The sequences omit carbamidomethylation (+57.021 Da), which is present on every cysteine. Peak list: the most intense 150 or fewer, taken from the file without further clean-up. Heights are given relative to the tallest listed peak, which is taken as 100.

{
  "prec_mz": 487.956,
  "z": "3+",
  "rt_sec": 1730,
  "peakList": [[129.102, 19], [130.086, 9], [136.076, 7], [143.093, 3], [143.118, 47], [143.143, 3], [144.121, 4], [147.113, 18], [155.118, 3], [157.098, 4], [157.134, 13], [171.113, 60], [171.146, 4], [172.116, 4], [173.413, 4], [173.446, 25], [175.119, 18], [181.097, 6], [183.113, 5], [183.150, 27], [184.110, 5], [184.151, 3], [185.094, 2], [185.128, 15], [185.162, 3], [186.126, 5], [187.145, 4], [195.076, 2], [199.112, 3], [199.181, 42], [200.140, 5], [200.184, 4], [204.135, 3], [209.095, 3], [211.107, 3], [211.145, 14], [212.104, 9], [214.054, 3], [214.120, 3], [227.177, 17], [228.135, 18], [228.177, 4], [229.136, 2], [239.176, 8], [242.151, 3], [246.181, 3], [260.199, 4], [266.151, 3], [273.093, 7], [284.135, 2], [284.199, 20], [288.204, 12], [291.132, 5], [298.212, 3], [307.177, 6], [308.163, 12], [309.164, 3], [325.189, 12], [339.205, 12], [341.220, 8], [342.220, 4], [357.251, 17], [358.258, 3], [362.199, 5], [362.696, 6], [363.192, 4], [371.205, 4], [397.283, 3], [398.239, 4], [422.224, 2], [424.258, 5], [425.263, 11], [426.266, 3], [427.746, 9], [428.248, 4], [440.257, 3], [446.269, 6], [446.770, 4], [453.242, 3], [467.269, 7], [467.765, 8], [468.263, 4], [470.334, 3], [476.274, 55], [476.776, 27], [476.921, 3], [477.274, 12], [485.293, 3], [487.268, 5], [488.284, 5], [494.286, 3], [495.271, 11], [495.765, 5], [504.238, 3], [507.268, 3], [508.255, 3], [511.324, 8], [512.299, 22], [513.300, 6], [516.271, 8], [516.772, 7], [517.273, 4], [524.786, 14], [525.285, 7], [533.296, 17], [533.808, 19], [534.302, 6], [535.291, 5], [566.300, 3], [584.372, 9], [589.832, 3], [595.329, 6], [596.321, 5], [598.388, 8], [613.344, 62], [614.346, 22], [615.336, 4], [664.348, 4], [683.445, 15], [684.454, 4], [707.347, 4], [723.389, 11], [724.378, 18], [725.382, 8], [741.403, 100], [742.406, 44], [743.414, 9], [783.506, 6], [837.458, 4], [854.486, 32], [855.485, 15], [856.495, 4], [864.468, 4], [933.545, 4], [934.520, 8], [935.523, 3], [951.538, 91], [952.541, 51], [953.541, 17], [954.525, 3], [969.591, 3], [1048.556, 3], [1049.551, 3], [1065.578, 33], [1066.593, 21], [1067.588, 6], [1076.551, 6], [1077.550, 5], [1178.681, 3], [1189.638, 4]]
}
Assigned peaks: 143.118 a2, 144.121 a2 M+1, 157.134 internal AL-CO, 171.113 b2, 172.116 b2 M+1, 175.119 y1, 183.150 internal PL-CO, 184.110 internal NP-CO, 184.151 internal PL-CO M+1, 185.128 internal AL, 199.181 internal LI-CO, 200.140 internal IN-CO, 200.184 internal LI-CO M+1, 211.145 internal PL, 212.104 internal NP, 227.177 internal LI, 228.135 internal IN, 229.136 internal IN M+1, 242.151 internal LQ, 284.199 b3, 288.204 y2, 298.212 internal ALI, 307.177 y5++, 325.189 internal INP, 339.205 internal PLQ, 341.220 internal LIN, 342.220 internal LIN M+1, 362.199 y6-H2O++, 362.696 y6-NH3++, 371.205 y6++, 397.283 b4, 425.263 y3, 426.266 y3 M+1, 427.746 y7++, 428.248 y7++ M+1, 467.269 y8-H2O++, 467.765 y8-NH3++, 468.263 y8-NH3++ M+1, 476.274 y8++, 476.776 y8++ M+1, 477.274 y8++ M+2, 494.286 y4-H2O, 495.271 y4-NH3, 511.324 b5, 512.299 y4, 513.300 y4 M+1, 524.786 y9-NH3++, 525.285 y9-NH3++ M+1, 533.296 y9++, 589.832 y10++, 595.329 y5-H2O, 596.321 y5-NH3, 613.344 y5, 614.346 y5 M+1, 664.348 internal PLQTSH, 723.389 y6-H2O, 724.378 y6-NH3, 725.382 y6-NH3 M+1, 741.403 y6, 742.406 y6 M+1, 743.414 y6 M+2, 837.458 y7-NH3, 854.486 y7, 855.485 y7 M+1, 856.495 y7 M+2, 933.545 b9-NH3, 934.520 y8-NH3, 935.523 y8-NH3 M+1, 951.538 y8, 952.541 y8 M+1, 953.541 y8 M+2, 1048.556 y9-NH3, 1049.551 y9-NH3 M+1, 1065.578 y9, 1178.681 y10
Plausible peptides:
1. VALINPLQTSHLR 0.99
Mods: none
Formula: C65H112N20O18
Theoretical neutral mass: 1460.8463 Da
Bond coverage: 11 of 12
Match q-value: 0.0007
Residues the ladder does not order: V1-A2

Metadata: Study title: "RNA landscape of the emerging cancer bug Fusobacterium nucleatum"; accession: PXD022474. Sample source (organism): Fusobacterium nucleatum subsp. nucleatum ATCC 23726. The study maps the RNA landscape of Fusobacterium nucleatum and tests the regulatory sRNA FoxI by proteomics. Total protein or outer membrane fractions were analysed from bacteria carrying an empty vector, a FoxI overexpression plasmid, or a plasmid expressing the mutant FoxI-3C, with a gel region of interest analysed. Recorded for this sample: strain: ATCC 23726. The sample was digested using trypsin. For these measurements the instrument was Orbitrap Fusion and fragmentation was done by HCD.